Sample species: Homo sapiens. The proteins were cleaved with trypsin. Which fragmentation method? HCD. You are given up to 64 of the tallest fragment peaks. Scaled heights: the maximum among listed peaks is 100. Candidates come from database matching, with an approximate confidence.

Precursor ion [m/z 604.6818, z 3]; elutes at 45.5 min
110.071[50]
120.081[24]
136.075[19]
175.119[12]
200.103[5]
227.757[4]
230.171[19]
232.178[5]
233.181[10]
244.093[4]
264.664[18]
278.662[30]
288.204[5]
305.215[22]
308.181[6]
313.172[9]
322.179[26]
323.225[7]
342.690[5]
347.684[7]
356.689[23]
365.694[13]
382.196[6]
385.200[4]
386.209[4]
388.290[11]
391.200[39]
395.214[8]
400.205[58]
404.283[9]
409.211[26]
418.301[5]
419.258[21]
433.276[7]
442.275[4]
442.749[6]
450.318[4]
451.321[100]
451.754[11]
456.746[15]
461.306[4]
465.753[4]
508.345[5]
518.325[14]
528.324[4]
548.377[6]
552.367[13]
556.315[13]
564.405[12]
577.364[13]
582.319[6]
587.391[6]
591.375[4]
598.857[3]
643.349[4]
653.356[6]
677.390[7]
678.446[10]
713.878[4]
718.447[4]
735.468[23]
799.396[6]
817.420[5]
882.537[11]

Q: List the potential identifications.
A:
  (tmtpro)-GGHSSSLFGNIK(tmtpro) (0.99)

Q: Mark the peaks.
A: imm(H) 110.071; imm(F) 120.081; b3++ 278.662; whole tag 305.215; b4-H2O++ 313.172; b4++ 322.179; b5-H2O++ 356.689; b5++ 365.694; b6-H2O++ 400.205; b6++ 409.211; b2 419.258; y1 451.321; b7-H2O++ 456.746; b7++ 465.753; a3 528.324; b3 556.315; y2 564.405; b4 643.349; y3 678.446; y4-NH3 718.447; y4 735.468; b6-H2O 799.396; b6 817.420; y5 882.537